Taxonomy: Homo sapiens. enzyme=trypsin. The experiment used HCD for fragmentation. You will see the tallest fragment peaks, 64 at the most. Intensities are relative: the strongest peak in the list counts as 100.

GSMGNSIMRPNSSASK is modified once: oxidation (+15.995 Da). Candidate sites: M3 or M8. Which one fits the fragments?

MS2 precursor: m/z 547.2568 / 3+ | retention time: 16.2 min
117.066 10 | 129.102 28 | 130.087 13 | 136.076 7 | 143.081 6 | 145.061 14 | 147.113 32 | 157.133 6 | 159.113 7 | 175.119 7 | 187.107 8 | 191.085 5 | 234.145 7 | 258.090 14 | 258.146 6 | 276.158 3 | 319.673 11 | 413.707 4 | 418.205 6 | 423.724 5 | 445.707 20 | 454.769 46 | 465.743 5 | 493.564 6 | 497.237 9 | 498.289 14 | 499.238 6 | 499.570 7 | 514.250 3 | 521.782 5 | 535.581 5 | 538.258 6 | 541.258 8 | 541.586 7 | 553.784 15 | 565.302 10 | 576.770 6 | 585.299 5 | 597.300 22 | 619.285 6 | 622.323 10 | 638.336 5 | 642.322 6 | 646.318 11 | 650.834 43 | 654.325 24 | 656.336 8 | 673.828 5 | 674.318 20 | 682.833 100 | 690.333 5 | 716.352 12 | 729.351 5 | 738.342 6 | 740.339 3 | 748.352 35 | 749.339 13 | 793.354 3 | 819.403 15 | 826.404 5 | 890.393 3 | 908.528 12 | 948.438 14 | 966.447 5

site: M8 | peptide: GSMGNSIM(+15.99)RPNSSASK. The evidence from y11^2 at 597.300, y12^2 at 654.325 and y13^2 at 682.833 fits M8 and not M3.

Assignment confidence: 0.99
Ion assignments:
- y1 +K, 147.113
- y2 +S, 234.145
- y8^2, 423.724
- y9^2 +M(+15.99), 497.237
- y10^2 +I, 553.784
- y11^2 +S, 597.300
- y12^2 +N, 654.325
- y13^2 +G, 682.833
- y14^2 +M, 748.352
- y14^3, 499.238
- b2 +GS, 145.061
- y1-18, 129.102
- y1-17, 130.087
- y10-64^2, 521.782
- y11-64^2, 565.302
- y12-64^2, 622.323
- y13-64^2, 650.834
- y13-18^2, 673.828
- y13-17^2, 674.318
- y14-64^2, 716.352
- b3-18, 258.090
- a2, 117.066
- p-17^3, 541.586
- y14^3 isotope, 499.570